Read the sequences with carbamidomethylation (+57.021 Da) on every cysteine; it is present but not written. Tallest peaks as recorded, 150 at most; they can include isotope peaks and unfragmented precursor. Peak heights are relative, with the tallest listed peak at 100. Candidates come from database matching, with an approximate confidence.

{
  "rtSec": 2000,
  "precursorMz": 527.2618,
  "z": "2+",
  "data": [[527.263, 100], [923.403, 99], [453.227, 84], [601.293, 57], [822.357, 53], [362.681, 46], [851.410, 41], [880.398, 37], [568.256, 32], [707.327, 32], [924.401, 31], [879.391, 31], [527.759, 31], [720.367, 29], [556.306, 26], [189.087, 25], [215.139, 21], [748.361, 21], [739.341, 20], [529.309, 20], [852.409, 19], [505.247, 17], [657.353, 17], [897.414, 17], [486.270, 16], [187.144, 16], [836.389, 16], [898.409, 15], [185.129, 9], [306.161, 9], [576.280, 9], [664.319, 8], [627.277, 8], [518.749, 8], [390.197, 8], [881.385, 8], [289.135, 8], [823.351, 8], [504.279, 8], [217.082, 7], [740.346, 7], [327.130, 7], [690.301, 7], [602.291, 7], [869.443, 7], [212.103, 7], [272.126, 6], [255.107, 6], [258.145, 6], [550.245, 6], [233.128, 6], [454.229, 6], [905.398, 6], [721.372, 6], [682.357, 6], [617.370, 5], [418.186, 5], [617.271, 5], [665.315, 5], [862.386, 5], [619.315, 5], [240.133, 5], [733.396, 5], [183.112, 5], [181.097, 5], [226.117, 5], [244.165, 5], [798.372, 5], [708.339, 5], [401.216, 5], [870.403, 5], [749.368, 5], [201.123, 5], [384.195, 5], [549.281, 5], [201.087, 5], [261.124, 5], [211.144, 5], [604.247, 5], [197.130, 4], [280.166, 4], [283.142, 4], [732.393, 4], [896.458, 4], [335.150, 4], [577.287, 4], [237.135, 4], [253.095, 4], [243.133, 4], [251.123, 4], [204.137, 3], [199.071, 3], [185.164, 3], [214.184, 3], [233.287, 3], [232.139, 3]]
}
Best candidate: ITDRDFMR 99%
Mods: none
Formula: C44H72N14O14S
Share of listed intensity explained: 54%
Bond coverage: 5 of 7
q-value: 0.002
Taxon: Leishmania mexicana
Specificity: one end was not made by the enzyme
Residues the ladder does not order: I1-T2, M7-R8
Peaks accounted for:
m/z 187.144: a(2)
m/z 189.087: internal-TD-CO
m/z 197.130: b(2)-H2O
m/z 199.071: internal-TD-H2O
m/z 215.139: b(2)
m/z 217.082: internal-TD
m/z 289.135: y(2)-NH3
m/z 306.161: y(2)
m/z 362.681: y(5)++
m/z 453.227: y(3)
m/z 454.229: y(3) 13C
m/z 486.270: b(4)
m/z 518.749: prec-NH3++
m/z 527.263: prec++
m/z 550.245: y(4)-H2O
m/z 568.256: y(4)
m/z 601.293: b(5)
m/z 707.327: y(5)-NH3
m/z 720.367: a(6)
m/z 721.372: a(6) 13C
m/z 748.361: b(6)
m/z 749.368: b(6) 13C
m/z 822.357: y(6)-NH3
m/z 923.403: y(7)-NH3
m/z 924.401: y(7)-NH3 13C

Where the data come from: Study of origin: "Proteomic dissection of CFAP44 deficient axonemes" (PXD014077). Source species: Leishmania mexicana MHOM/GT/2001/U1103. Experimental condition: strain: MHOM/GT/2001/U1103 Cas9 T7; material: flagellar skeletons (axonemes) of promastigotes; genotype: parental (Cas9 T7); extract: detergent- and salt-insoluble flagellar skeleton fraction. The digesting enzyme was trypsin. Fragment spectra were generated by HCD and measured on Q Exactive.